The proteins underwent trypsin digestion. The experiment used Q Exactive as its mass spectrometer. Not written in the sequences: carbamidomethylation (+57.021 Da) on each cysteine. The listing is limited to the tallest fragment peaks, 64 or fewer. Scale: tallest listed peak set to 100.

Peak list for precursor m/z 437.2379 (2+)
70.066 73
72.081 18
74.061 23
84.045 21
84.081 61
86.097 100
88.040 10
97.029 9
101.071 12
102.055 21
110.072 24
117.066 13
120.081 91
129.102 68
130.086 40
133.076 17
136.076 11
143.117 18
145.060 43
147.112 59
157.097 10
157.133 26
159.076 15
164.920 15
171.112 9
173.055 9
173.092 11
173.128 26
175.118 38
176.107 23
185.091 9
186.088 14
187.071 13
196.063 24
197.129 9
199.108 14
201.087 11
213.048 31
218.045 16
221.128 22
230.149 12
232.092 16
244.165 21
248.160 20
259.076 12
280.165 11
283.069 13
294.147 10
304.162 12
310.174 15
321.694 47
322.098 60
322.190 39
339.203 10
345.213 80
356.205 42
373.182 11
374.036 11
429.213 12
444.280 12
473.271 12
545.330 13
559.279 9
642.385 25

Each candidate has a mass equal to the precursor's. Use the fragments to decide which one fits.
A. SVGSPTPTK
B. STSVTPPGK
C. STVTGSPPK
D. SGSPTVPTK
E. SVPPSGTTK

D, i.e. SGSPTVPTK.

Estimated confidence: near certain
Annotation: 70.07 imm P | 72.08 imm V | 74.06 imm T | 84.08 imm K-NH3 | 117.07 a2 | 129.10 y1-H2O | 130.09 y1-NH3 | 145.06 b2 | 147.11 y1 | 230.15 y2-H2O | 232.09 b3 | 248.16 y2 | 321.69 y6++ | 345.21 y3 | 356.21 y7-H2O++ | 444.28 y4 | 545.33 y5 | 642.39 y6